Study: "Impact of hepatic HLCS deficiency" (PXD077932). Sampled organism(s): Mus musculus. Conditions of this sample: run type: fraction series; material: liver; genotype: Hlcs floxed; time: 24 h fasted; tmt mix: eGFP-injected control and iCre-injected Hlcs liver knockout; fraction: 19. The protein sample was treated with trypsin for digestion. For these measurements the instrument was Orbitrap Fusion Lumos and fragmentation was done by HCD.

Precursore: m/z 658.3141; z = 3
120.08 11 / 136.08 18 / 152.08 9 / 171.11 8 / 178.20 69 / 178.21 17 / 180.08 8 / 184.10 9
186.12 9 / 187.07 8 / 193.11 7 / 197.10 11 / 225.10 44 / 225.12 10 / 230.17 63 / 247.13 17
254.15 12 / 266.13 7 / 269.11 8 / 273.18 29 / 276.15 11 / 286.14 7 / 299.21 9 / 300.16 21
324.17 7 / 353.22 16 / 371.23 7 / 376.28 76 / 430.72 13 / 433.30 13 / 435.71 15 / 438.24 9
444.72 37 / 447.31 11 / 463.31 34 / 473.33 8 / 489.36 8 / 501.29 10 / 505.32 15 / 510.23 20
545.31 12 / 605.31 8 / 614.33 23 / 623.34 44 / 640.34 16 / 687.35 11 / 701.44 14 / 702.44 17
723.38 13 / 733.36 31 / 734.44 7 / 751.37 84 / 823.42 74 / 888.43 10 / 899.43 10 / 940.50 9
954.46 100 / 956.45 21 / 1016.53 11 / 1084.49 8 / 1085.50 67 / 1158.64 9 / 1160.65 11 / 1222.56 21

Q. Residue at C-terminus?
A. Lysine, i.e. K.

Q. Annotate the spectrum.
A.
m/z 376.28: y1
m/z 463.31: y2
m/z 623.34: y3
m/z 823.42: y5
m/z 954.46: y6
m/z 1085.50: y7
m/z 1222.56: y8
m/z 225.10: b2
m/z 324.17: b3
m/z 510.23: b5
m/z 751.37: b7
m/z 888.43: b8
m/z 444.72: b8++
m/z 605.31: b6-H2O
m/z 733.36: b7-H2O
m/z 435.71: b8-H2O++
m/z 197.10: a2
m/z 723.38: a7
m/z 187.07: internal-GE
m/z 266.13: internal-QH
m/z 269.11: internal-HM
m/z 286.14: internal-VGE
m/z 300.16: internal-GEL
m/z 230.17: cleaved tag

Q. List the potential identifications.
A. HSVGELQHMMAEC[+57.0215]SK[+229.1629]
How sure: 0.99

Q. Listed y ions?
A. y1, y2, y3, y5, y6, y7 and y8.